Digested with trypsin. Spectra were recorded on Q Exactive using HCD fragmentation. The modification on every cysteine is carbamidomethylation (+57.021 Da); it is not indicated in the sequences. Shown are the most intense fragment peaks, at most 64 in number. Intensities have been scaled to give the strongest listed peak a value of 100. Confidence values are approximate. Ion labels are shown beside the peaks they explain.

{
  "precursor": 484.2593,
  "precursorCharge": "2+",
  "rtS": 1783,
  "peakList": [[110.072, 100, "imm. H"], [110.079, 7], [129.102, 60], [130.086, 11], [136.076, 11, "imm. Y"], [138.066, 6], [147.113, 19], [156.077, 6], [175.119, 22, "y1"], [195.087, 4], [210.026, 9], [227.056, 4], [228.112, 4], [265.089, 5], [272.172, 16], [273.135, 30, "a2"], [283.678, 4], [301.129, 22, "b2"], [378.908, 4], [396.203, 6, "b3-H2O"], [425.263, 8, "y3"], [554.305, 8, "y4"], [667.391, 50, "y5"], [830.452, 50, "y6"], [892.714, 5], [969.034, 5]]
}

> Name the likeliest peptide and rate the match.
HYLELHR (0.99)

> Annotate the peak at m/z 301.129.
The ion b2 gives the peak at m/z 301.129; it corresponds to the first 2 residues (HY), charge 1+.

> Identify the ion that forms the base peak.
The peak at m/z 110.072 is assigned to imm. H, which represents the immonium ion of histidine.

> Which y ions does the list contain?
y1, y3, y4, y5 and y6.